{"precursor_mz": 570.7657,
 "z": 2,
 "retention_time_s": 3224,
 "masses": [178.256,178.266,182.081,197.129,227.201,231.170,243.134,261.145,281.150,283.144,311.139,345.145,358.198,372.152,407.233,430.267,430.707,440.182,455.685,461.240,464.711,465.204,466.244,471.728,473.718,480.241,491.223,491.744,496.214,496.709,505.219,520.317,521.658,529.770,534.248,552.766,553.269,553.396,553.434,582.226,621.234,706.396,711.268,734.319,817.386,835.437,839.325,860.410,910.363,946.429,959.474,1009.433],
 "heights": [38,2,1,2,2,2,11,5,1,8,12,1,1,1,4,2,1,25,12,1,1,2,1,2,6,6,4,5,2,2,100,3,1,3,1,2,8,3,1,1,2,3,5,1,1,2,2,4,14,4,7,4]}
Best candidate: FM[+15.9949]ESAEQAVL
Estimated confidence: good, 90%
Chemical formula: C49H77N11O18S | Error: -0.0 ppm | Share of listed intensity explained: 9% | Source protein: Drebrin (DBN1, Q16643) | Observed mass: 1139.517 Da
Fragment annotation: y2 (231.17) | y4 (430.27) | b5 (582.23) | b6 (711.27) | b7 (839.33) | b8 (910.36) | b9 (1009.43)

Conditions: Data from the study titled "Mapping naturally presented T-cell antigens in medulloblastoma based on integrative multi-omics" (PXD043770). Derived from Homo sapiens. The sample: material: brain tumor tissue; clinical group: medulloblastoma; extract: HLA class I immunoprecipitation (W6/32). The spectra come from peptides that were not subjected to protease digestion. Fragmentation by CID; spectra measured on Orbitrap Fusion Lumos.